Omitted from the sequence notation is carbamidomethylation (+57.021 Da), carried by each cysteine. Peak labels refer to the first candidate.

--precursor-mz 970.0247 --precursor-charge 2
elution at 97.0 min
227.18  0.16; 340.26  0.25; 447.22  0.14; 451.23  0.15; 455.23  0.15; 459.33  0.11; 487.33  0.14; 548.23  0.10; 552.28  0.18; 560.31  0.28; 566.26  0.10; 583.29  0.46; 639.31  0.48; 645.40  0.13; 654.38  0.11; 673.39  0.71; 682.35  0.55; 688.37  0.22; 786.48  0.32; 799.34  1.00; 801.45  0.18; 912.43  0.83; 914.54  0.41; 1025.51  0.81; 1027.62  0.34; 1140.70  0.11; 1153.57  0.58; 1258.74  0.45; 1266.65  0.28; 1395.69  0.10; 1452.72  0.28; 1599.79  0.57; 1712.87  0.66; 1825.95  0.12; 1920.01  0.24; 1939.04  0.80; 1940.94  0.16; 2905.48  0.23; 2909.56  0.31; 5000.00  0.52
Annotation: 451.23: y3 +FER, 552.28: y4 +T, 639.31: y5 +S, 799.34: y6 +C, 912.43: y7 +L, 1025.51: y8 +L, 1153.57: y9 +Q, 1266.65: y10 +L, 1395.69: y11 +E, 1452.72: y12 +G, 1599.79: y13 +F, 1712.87: y14 +I, 1825.95: y15 +L, 227.18: b2 +IL, 340.26: b3 +I, 487.33: b4 +F, 673.39: b6 +GE, 786.48: b7 +L, 914.54: b8 +Q, 1027.62: b9 +L, 1140.70: b10 +L, 459.33: a4, 645.40: a6, 1939.04: p, 447.22: int(IFGE)
Potential peptides:
* ILIFGELQLLCSTFER - 0.99
Mods: only the fixed ones | Chemical formula: C89H143N21O25S | Measured neutral mass: 1938.035 Da | Residues whose order the peaks leave open: F14-R16

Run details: The material is from Adineta vaga. Conditions of this sample: material: whole animal soluble protein extract. Proteolytic enzyme: trypsin. Analysis was carried out on timsTOF Pro.